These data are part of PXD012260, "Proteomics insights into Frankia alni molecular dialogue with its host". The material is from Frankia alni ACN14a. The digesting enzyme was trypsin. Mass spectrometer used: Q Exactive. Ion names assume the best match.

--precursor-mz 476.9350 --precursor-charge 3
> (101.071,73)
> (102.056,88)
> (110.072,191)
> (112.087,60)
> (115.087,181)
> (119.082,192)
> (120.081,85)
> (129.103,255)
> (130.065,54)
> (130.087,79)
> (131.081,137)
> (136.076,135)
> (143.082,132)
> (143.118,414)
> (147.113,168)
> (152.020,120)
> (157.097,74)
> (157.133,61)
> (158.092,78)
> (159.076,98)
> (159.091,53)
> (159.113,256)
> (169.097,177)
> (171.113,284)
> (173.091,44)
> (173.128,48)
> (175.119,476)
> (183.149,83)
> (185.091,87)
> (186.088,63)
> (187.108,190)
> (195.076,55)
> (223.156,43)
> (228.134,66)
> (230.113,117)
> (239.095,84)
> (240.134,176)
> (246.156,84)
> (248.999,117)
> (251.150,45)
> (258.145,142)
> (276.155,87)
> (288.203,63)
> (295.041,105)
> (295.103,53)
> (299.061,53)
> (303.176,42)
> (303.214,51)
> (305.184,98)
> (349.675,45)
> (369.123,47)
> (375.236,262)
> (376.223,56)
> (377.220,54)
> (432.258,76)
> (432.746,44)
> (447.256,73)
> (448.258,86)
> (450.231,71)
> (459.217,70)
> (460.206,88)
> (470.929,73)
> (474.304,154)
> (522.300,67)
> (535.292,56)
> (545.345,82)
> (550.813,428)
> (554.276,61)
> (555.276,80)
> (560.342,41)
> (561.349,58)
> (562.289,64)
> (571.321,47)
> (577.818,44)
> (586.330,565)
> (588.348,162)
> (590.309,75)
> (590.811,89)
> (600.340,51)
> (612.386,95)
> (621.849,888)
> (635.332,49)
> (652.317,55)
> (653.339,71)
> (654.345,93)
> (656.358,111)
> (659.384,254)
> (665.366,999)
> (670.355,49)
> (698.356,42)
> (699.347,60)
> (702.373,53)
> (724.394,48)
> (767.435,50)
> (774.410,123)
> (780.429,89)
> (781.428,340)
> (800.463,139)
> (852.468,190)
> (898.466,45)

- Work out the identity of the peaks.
  y1+ 175.12
y4+ 432.26
y5+ 545.35
y8+ 800.46
y10++ 522.30
y11++ 550.81
y12++ 586.33
y13++ 621.85
y14++ 665.37
b2+ 187.11
b3+ 258.15
y1-NH3+ 158.09
y12-NH3++ 577.82
y14-H2O++ 656.36
b2-H2O+ 169.10
b3-H2O+ 240.13
a2+ 159.11
precursor-H2O+++ 470.93
internal SAA 230.11
imm. R-NH3 112.09

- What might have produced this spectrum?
  VSAAGSRPTGISLGR
ID confidence: almost certain

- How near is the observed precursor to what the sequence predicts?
  Theoretical m/z = 476.9354, thus error = -0.9 ppm.

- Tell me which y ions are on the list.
  y1, y4, y5, y8, y10, y11, y12, y13 and y14.

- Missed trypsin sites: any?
  Missed cleavages: none.